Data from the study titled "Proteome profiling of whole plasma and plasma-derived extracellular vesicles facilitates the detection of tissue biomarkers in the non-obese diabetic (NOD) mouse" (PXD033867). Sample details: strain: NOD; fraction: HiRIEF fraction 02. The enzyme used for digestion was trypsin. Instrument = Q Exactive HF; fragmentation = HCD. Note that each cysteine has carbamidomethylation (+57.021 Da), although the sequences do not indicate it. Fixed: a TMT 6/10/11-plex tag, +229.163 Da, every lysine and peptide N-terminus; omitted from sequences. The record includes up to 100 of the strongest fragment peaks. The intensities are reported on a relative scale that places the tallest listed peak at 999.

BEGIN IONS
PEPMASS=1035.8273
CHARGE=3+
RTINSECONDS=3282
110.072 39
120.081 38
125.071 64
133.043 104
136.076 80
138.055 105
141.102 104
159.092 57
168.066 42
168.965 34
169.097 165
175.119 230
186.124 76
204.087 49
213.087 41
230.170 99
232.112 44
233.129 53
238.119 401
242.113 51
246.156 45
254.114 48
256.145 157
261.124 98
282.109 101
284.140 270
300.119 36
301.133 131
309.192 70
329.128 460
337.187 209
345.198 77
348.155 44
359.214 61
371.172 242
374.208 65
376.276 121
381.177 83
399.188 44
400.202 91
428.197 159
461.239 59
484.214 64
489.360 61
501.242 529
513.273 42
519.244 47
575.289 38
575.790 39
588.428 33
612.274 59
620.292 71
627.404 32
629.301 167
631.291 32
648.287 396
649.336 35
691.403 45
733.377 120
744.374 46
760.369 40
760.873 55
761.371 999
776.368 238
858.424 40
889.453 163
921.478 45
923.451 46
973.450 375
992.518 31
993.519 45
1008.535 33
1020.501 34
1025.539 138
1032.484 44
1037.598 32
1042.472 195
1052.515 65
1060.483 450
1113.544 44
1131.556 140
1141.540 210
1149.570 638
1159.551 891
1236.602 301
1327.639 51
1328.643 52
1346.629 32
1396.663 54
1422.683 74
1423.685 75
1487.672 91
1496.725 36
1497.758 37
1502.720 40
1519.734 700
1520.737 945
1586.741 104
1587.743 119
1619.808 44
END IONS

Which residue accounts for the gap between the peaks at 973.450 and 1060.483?
That is a gap of 87.033, so it matches serine (S) (residue mass 87.032).

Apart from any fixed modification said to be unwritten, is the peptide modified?
Yes. The peptide carries the following: deamidation on N6.

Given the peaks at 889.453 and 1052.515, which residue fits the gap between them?
The step is 163.062; tyrosine (Y) has residue mass 163.063 and matches it.

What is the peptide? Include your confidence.
ECELPN[+0.9840]SVPACVPWSPYLFQPNDR [firm, 99%]

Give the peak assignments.
- F immonium, 120.081
- C(cam) immonium, 133.043
- Y immonium, 136.076
- PA-28 internal, 141.102
- W immonium, 159.092
- PA internal, 169.097
- y1, 175.119
- PN[+0.9840] internal, 213.087
- tag ion, 230.170
- PY-28 internal, 233.129
- PW-28 internal, 256.145
- PY internal, 261.124
- PN[+0.9840]S-18 internal, 282.109
- PW internal, 284.140
- PN[+0.9840]S internal, 300.119
- PAC internal, 329.128
- SPY internal, 348.155
- b1, 359.214
- PWS internal, 371.172
- PYL internal, 374.208
- PN[+0.9840]SV internal, 399.188
- VPAC internal, 428.197
- SPYL internal, 461.239
- y4-17, 484.214
- y4, 501.242
- b2, 519.244
- y9^2, 575.289
- y9^2 M+1, 575.790
- y5-17, 612.274
- a3, 620.292
- y5, 629.301
- PWSPY internal, 631.291
- b3, 648.287
- PYLFQ internal, 649.336
- a4, 733.377
- PWSPYL internal, 744.374
- y12^2, 760.369
- y12^2 M+1, 760.873
- b4, 761.371
- y6, 776.368
- b5, 858.424
- y7, 889.453
- b6, 973.450
- a7, 1032.484
- b7-18, 1042.472
- y8, 1052.515
- b7, 1060.483
- y9-18, 1131.556
- b8-18, 1141.540
- y9, 1149.570
- b8, 1159.551
- y10, 1236.602
- b10, 1327.639
- b10 M+1, 1328.643
- y11, 1422.683
- y11 M+1, 1423.685
- b11, 1487.672
- y12-17, 1502.720
- y12, 1519.734
- y12 M+1, 1520.737
- b12, 1586.741
- b12 M+1, 1587.743